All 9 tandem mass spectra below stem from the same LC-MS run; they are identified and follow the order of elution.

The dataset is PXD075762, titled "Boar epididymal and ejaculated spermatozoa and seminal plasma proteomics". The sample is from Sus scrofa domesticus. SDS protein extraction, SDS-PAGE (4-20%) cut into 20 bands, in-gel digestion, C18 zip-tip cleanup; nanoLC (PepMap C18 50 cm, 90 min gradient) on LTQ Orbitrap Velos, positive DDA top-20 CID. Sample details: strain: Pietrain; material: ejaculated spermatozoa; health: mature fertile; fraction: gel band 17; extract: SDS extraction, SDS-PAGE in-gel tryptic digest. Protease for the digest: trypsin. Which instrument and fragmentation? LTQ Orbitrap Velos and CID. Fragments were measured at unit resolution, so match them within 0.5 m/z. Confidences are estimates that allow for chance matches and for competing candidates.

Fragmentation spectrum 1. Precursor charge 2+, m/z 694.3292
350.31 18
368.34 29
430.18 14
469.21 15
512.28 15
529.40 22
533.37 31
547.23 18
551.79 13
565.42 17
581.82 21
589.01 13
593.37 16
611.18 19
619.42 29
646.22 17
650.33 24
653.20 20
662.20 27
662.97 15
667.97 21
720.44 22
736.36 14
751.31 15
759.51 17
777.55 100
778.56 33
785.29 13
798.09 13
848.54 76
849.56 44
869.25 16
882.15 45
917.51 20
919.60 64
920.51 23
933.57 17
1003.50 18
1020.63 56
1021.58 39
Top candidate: M[Oxidation]GYTAAGTSTNGIK
Estimated confidence: highly likely
Not ruled out: -
Modified residues: oxidation on M1
Intensity explained: 60%
Order not shown by the fragments: M1-Y3, S9-K14
Ions assigned:
  368.34 b3
  469.21 b4
  512.28 a5
  593.37 b6-18
  611.18 b6
  619.42 y6
  650.33 b7-18
  720.44 y7
  751.31 b8-18
  759.51 y8-18
  777.55 y8
  778.56 y8 13C
  848.54 y9
  849.56 y9 13C
  919.60 y10
  920.51 y10 13C
  1020.63 y11
  1021.58 y11 13C

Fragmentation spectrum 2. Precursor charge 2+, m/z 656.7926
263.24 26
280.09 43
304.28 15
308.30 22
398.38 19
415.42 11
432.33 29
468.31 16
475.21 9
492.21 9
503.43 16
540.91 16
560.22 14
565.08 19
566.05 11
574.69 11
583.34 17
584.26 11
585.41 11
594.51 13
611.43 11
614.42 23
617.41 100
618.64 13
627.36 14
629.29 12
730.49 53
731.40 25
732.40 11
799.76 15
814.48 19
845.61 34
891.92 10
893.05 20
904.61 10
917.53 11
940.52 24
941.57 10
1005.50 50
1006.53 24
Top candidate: C[Carbamidomethyl]FC[Carbamidomethyl]DLGKQER
Estimated confidence: almost certain
Not ruled out: -
Modified residues: carbamidomethylation on C1 and carbamidomethylation on C3
Intensity explained: 55%
Order not shown by the fragments: C1-F2, E9-R10
Ions assigned:
  280.09 a2
  304.28 y2
  308.30 b2
  432.33 y3
  468.31 b3
  503.43 y8^2
  560.22 y4
  583.34 b4
  617.41 y5
  730.49 y6
  731.40 y6 13C
  845.61 y7
  1005.50 y8
  1006.53 y8 13C

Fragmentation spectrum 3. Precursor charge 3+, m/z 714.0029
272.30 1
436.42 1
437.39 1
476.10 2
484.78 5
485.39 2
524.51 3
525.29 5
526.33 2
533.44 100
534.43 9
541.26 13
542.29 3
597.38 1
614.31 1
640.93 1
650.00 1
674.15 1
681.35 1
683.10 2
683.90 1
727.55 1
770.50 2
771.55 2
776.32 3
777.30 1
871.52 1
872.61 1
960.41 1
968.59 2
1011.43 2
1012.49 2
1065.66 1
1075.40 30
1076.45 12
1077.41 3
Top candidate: WLHC[Carbamidomethyl]M[Oxidation]TDDPPTTKPPTAR
Estimated confidence: highly likely
Not ruled out: -
Modified residues: carbamidomethylation on C4 and oxidation on M5
Intensity explained: 76%
Order not shown by the fragments: W1-D8, P10-T11, T12-K13, P14-R18
Ions assigned:
  484.78 y9^2
  533.44 y10^2
  541.26 y5
  542.29 y5 13C
  770.50 y7
  968.59 y9
  1065.66 y10
  1075.40 b8
  1076.45 b8 13C

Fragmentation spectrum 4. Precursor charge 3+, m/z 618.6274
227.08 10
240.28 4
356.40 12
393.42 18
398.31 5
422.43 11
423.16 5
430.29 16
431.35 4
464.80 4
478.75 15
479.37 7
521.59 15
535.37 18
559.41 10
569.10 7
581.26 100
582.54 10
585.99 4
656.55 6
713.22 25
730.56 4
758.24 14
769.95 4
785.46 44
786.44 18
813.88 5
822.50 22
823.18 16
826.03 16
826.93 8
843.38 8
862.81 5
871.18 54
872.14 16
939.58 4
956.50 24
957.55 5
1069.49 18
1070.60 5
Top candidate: IPEC[Carbamidomethyl]NREGIPEEPEKG
Estimated confidence: almost certain
Not ruled out: -
Modified residues: carbamidomethylation on C4
Intensity explained: 69%
Source protein: Testis expressed 54 (TEX54, A0A8W4FMD0)
Order not shown by the fragments: C4-G8, P10-E11, P13-E14, K15-G16
Ions assigned:
  393.42 y7^2
  430.29 y4
  431.35 y4 13C
  535.37 b9^2
  559.41 y5
  581.26 y15^3
  713.22 b12^2
  758.24 y13^2
  785.46 y7
  786.44 y7 13C
  822.50 y14^2
  826.03 b14^2
  871.18 y15^2
  956.50 b8
  957.55 b8 13C
  1069.49 b9
  1070.60 b9 13C

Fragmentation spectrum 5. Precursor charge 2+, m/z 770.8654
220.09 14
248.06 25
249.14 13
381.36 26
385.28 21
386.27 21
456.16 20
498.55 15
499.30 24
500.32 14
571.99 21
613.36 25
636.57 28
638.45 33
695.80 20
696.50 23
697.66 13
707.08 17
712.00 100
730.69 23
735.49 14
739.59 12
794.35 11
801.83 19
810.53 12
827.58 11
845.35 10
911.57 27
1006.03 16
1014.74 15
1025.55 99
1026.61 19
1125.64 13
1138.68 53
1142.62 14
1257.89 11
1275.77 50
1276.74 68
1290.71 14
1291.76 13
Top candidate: QHHLNTNWEFSK
Estimated confidence: almost certain
Not ruled out: -
Modified residues: none
Intensity explained: 49%
Source protein: Epididymal protein 3B (E3, Q8MI70)
Order not shown by the fragments: W8-E9, F10-K12
Ions assigned:
  381.36 y3
  385.28 b3-18
  499.30 b4-17
  613.36 b5-17
  638.45 y10^2
  696.50 y5
  697.66 y5 13C
  707.08 y11^2
  810.53 y6
  827.58 b7-18
  911.57 y7
  1025.55 y8
  1026.61 y8 13C
  1138.68 y9
  1142.62 b9-18
  1275.77 y10
  1290.71 b10-17
  1291.76 b10-17 13C

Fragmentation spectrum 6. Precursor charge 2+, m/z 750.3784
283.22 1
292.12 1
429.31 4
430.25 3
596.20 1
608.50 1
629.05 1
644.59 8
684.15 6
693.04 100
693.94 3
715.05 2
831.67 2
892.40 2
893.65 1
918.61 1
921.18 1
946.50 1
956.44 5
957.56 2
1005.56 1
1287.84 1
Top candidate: DPPGKIFNSDGPQK
Estimated confidence: almost certain
Not ruled out: -
Modified residues: none
Intensity explained: 84%
Order not shown by the fragments: P3-S9, G11-K14
Ions assigned:
  429.31 y4
  644.59 y12^2
  684.15 y13-18^2
  693.04 y13^2
  956.44 b9
  957.56 b9 13C

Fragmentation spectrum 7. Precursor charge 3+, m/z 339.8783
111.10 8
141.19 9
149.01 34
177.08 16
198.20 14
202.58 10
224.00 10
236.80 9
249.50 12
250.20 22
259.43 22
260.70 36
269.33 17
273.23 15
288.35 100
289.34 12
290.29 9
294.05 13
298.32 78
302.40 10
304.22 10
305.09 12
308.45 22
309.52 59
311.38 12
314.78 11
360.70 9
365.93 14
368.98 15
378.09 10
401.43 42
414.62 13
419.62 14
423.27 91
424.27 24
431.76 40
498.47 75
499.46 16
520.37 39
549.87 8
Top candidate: SHVVPPILR
Estimated confidence: highly likely
Not ruled out: -
Modified residues: none
Intensity explained: 58%
Order not shown by the fragments: S1-V4, L8-R9
Ions assigned:
  260.70 b5^2
  288.35 y2
  298.32 y5^2
  309.52 b6^2
  365.93 b7^2
  401.43 y3
  423.27 b4
  424.27 b4 13C
  498.47 y4
  499.46 y4 13C
  520.37 b5

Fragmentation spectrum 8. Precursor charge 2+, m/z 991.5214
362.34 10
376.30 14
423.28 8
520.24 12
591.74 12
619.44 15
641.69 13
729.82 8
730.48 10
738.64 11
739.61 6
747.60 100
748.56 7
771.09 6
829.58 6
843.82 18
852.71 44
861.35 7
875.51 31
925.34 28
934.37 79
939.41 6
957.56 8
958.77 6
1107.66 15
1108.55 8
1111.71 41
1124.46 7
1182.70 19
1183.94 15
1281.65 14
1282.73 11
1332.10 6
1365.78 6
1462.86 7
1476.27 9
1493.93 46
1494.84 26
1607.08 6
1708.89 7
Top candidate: DYPLPDVAHVKNLSASQK
Estimated confidence: almost certain
Not ruled out: -
Modified residues: none
Intensity explained: 82%
Order not shown by the fragments: P5-D6, H9-V10, K11-L13, S14-A15, S16-K18
Ions assigned:
  362.34 y3
  376.30 b3
  520.24 y5
  591.74 y11^2
  641.69 y12^2
  730.48 y7-17
  738.64 y14-18^2
  747.60 y7 or y14^2
  843.82 y16-18^2
  852.71 y16^2
  875.51 y8
  925.34 y17-18^2
  934.37 y17^2
  957.56 y9-17
  1107.66 b10
  1108.55 b10 13C
  1111.71 y10
  1182.70 y11
  1281.65 y12
  1282.73 y12 13C
  1462.86 b13
  1493.93 y14
  1494.84 y14 13C
  1607.08 y15

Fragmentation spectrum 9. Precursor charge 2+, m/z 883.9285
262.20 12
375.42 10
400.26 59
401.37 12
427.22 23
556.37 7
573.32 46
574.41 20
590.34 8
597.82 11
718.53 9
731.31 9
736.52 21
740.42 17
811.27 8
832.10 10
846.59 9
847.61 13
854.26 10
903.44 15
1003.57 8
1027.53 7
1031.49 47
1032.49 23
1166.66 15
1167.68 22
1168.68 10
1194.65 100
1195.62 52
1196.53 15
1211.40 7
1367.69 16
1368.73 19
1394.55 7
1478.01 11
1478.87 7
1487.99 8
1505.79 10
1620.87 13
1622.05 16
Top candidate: ARGDGPWYQYPTIDK
Estimated confidence: almost certain
Not ruled out: -
Modified residues: none
Intensity explained: 74%
Source protein: NADH dehydrogenase [ubiquinone] 1 beta subcomplex subunit 5, mitochondrial (NDUFB5, A0A8D0U647)
Order not shown by the fragments: A1-D4, G5-W7, P11-T12
Ions assigned:
  262.20 y2
  375.42 y3
  400.26 b4
  401.37 b4 13C
  556.37 y5-17
  573.32 y5
  574.41 y5 13C
  597.82 b10^2
  718.53 y6-18
  736.52 y6
  740.42 b7
  811.27 b14^2
  846.59 y7-18
  903.44 b8
  1003.57 a9
  1027.53 y8
  1031.49 b9
  1032.49 b9 13C
  1194.65 b10
  1195.62 b10 13C
  1367.69 y11
  1505.79 b13
  1620.87 b14
  1622.05 b14 13C